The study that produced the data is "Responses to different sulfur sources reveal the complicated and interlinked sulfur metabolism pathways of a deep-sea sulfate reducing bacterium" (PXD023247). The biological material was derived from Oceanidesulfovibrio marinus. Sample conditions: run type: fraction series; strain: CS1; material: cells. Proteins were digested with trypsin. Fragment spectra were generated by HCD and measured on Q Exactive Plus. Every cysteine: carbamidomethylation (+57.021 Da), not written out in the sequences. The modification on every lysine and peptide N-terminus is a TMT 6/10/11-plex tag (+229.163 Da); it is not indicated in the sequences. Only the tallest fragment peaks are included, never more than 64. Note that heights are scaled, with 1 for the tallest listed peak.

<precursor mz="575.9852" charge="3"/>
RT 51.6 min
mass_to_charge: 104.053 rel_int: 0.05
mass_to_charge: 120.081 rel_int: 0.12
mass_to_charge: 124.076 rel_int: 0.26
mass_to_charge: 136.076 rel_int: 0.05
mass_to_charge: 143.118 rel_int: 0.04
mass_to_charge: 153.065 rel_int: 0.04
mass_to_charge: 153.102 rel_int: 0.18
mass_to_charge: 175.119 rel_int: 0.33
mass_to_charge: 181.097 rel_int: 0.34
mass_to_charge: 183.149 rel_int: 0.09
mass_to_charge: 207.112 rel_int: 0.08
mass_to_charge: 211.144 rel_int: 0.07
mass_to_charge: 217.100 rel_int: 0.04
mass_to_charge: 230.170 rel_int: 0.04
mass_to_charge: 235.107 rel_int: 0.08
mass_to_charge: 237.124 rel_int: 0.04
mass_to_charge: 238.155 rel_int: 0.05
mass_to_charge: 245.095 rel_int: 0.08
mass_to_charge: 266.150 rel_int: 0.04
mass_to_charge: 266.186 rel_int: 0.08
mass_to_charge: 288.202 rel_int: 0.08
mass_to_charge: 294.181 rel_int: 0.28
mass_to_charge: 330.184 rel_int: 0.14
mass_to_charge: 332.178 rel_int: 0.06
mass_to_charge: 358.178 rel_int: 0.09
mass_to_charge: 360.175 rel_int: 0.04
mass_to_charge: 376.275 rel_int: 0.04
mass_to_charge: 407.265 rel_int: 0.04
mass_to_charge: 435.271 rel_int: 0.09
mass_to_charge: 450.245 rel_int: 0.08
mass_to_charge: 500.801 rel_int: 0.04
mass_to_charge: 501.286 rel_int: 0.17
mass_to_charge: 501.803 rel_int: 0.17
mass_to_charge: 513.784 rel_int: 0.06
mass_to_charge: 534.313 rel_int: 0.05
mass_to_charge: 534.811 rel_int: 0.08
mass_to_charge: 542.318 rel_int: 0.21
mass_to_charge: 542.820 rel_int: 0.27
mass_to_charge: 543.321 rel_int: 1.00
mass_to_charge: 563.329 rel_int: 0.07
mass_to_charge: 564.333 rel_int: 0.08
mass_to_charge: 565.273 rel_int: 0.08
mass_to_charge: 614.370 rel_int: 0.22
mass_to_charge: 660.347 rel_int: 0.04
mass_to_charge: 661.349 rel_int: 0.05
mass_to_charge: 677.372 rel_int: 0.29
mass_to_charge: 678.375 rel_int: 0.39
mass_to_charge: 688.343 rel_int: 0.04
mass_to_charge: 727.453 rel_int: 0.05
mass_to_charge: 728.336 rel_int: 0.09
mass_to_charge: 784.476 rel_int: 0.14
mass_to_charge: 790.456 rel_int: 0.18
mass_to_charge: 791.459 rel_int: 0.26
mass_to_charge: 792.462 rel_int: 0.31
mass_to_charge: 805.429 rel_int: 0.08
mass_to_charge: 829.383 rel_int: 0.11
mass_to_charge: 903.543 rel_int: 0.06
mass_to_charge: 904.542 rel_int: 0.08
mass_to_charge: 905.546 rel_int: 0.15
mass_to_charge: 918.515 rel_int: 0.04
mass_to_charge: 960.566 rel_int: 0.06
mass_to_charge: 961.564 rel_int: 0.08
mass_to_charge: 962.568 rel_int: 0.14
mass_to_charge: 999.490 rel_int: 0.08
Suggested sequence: AAELLGLTYDQFR (confidence 99%)
Molecular formula: C76[13C]4H125N18[15N]O23 | Calculated monoisotopic mass: 1724.9300 Da | Precursor error: +2.2 ppm | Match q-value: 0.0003 | Protein: Phage shock protein operon transcriptional activator (pspF, A0ABX6NK02) | Residues: 337-349 | Organism: Oceanidesulfovibrio marinus | Stretches of unproven order: A1-E3, Q11-F12
Annotation:
175.119: y1
614.370: b4
501.286: b3
784.476: b6
120.081: Imm-F
829.383: y6
728.336: y5
450.245: y3
565.273: y4
999.490: y8
136.076: Imm-Y
727.453: b5
230.170: whole tag